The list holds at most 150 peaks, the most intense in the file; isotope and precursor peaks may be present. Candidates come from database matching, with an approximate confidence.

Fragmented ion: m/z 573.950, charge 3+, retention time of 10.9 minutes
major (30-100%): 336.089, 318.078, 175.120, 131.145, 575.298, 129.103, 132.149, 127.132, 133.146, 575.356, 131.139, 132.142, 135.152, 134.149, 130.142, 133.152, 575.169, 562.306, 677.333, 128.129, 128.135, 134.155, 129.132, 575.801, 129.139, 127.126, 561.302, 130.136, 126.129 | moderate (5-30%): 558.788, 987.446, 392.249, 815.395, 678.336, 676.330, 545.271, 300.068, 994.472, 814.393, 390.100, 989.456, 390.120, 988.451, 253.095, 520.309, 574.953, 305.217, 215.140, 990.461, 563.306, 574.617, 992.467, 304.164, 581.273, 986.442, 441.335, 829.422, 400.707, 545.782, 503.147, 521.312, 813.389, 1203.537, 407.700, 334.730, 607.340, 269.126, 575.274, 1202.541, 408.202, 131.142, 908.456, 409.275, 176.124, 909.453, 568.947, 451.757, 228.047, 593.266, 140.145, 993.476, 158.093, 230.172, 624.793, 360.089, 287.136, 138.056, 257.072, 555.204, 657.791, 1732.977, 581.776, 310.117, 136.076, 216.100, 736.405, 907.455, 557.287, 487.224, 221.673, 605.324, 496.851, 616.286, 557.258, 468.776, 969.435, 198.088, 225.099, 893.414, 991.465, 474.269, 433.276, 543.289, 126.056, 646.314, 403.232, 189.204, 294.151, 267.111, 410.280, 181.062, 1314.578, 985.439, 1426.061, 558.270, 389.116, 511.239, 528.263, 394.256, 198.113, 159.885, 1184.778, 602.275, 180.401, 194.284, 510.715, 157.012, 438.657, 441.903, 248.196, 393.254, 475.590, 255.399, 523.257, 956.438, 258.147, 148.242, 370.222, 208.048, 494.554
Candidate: [TMTpro]-SQSQGDHDSAVER, near certain, 99%
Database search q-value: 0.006 | Residues whose order the peaks leave open: G5-D6
Peak assignments: 175.120 -> y1, 304.164 -> y2, 403.232 -> y3, 474.269 -> y4, 561.302 -> y5, 676.330 -> y6, 813.389 -> y7, 985.439 -> y9, 557.258 -> y10^2, 392.249 -> b1, 520.309 -> b2, 607.340 -> b3, 907.455 -> b6, 158.093 -> y1-NH3, 287.136 -> y2-NH3, 543.289 -> y5-H2O, 258.147 -> internal SAV, 310.117 -> internal GDH, 305.217 -> tag ion, 126.129 -> reporter, 127.126 -> reporter, 127.132 -> reporter, 128.129 -> reporter, 128.135 -> reporter, 129.132 -> reporter, 129.139 -> reporter, 130.136 -> reporter, 130.142 -> reporter, 131.139 -> reporter, 131.142 -> reporter, 131.145 -> reporter, 132.142 -> reporter, 132.149 -> reporter, 133.146 -> reporter, 133.152 -> reporter, 134.149 -> reporter, 134.155 -> reporter, 135.152 -> reporter, 176.124 -> y1+i, 393.254 -> b1+i, 521.312 -> b2+i

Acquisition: The specimen is from Mus musculus. Hippocampal tissue fractions run on short gels, in-gel trypsin digestion, TMT18-plex labelling, pooled, basic pH RP fractionation, nano C18 90 min gradient LC-MS/MS on Orbitrap Exploris 480, data-dependent HCD. Sample conditions: run type: fraction series; material: hippocampus; fraction: 13. The peptides come from proteins digested with trypsin. Fragmentation by HCD; spectra measured on Orbitrap Exploris 480.